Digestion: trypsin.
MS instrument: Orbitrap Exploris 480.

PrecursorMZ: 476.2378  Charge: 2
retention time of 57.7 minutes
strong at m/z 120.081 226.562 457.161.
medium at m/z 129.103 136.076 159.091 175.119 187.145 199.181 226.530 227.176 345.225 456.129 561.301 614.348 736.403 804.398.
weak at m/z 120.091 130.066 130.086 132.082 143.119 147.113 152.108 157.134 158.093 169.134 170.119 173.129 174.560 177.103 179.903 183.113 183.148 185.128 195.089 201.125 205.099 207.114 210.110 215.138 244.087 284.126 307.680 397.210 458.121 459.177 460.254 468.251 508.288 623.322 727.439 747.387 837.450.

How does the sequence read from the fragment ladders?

Precursor m/z = 476.2378, charge = 2+, neutral mass = 950.461 Da.

Starting from water plus a proton (19.018), the y series reads from the C-terminus:
y1 175.119: +156.101 = R
y3 345.225: +170.106 = possibly A + V, or G + L/I
y4 460.254: +115.029 = D
y5 561.301: +101.047 = T
y6 747.387: +186.086 = W
y7 804.398: +57.011 = G
End of the y ladder to MH+: 147.07 = F

Partial sequence: FGWTD<gap 170.106>R.

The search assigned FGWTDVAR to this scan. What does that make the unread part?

Gap 170.106 -> VA (170.106)
The whole peptide comes to 950.461 Da, against 950.461 measured.

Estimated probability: 99%
Ions assigned:
175.12: y1+
345.23: y3+
460.25: y4+
561.30: y5+
747.39: y6+
804.40: y7+
205.10: b2+
158.09: y1-NH3+
177.10: a2+
120.08: immonium F
159.09: immonium W